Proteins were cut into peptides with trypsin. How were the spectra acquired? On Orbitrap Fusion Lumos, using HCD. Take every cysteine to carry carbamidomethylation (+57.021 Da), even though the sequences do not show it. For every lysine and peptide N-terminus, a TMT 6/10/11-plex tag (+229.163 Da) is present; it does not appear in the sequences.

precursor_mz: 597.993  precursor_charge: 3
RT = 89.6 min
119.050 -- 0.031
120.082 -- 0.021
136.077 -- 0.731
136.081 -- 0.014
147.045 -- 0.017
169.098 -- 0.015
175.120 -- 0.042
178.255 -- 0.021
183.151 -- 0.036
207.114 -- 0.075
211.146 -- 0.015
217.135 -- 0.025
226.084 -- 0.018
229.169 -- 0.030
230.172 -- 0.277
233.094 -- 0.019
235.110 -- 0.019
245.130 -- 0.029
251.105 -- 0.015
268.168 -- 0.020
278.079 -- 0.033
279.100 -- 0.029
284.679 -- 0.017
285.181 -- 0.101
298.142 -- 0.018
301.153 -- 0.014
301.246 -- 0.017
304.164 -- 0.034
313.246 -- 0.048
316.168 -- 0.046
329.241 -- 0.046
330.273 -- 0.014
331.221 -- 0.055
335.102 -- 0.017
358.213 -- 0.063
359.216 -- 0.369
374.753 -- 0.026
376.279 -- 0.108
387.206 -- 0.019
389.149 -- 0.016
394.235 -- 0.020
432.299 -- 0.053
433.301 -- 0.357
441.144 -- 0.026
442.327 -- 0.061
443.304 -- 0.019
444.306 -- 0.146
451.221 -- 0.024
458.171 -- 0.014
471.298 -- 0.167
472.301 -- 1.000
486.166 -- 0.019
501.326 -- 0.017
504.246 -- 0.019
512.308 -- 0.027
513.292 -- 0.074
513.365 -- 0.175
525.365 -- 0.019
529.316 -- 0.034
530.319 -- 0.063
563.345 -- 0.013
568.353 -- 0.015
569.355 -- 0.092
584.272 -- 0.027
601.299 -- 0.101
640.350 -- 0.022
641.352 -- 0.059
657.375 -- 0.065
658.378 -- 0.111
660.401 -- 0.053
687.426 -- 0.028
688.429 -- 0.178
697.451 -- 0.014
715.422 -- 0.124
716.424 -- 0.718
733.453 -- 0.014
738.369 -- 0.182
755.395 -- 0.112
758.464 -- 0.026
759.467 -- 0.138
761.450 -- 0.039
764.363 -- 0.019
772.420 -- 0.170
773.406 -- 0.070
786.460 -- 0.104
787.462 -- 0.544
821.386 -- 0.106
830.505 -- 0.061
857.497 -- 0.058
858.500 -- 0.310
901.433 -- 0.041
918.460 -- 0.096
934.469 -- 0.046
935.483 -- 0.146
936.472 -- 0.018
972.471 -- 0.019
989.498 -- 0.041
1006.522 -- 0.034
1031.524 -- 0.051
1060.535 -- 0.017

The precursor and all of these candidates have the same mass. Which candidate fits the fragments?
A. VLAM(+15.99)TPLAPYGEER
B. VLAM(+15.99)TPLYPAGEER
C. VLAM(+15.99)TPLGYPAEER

Answer C: VLAM(+15.99)TPLGYPAEER.

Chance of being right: 99%
Assignments:
mz,ion
136.077,imm(Y)
175.120,y(1)
230.172,tag ion
268.168,int. PLG
298.142,int. PAE
301.153,y(5)(2+)
301.246,a(1)
304.164,y(2)
329.241,b(1)
442.327,b(2)
504.246,y(4)
513.365,b(3)
584.272,y(5)-NH3
601.299,y(5)
660.401,b(4)
697.451,b(5)-CH4SO
733.453,a(5)
761.450,b(5)
764.363,y(6)
821.386,y(7)
830.505,a(6)
858.500,b(6)
934.469,y(8)
1031.524,y(9)